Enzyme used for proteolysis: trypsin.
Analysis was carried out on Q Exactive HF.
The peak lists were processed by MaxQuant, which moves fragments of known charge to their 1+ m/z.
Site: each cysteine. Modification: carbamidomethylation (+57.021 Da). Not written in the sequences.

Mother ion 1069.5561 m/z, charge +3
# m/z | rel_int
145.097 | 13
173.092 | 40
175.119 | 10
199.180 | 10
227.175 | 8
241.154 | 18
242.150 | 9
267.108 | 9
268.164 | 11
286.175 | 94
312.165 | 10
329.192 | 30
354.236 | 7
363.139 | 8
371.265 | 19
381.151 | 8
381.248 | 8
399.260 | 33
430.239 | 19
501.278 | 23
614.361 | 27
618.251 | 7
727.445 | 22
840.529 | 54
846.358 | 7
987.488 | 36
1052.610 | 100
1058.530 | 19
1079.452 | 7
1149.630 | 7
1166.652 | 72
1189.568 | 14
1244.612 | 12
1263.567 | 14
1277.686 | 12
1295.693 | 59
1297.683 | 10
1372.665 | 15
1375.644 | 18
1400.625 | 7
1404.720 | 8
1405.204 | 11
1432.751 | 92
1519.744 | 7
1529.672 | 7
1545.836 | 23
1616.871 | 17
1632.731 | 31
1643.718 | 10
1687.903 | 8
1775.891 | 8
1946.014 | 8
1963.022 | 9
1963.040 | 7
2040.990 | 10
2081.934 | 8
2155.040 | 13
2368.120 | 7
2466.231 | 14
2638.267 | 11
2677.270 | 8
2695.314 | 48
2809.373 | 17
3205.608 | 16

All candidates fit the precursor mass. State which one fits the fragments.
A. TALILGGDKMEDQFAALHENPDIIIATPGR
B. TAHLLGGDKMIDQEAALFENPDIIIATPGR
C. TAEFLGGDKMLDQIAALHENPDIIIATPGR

A fits best. Matched ions (b and y): 26 for A, 13 for B and 18 for C.

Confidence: 99%
What each peak is: y1 175.119 | y3 329.192 | y4 430.239 | y5 501.278 | y6 614.361 | y7 727.445 | y8 840.529 | y10 1052.610 | y11 1166.652 | y12 1295.693 | y13 1432.751 | y14 1545.836 | y15 1616.871 | y16 1687.903 | y18 1963.040 | y22 2466.231 | y24 2638.267 | y25 2695.314 | b2 173.092 | b3 286.175 | b4 399.260 | b12 1244.612 | b13 1372.665 | b14 1519.744 | b19 2040.990 | b20 2155.040 | y3-NH3 312.165 | y11-NH3 1149.630 | y12-H2O 1277.686 | y18-NH3 1946.014 | b3-H2O 268.164 | b4-H2O 381.248 | a2 145.097 | a4 371.265 | LI-CO internal 199.180 | LI internal 227.175 | HE internal 267.108 | HEN-H2O internal 363.139 | HEN internal 381.151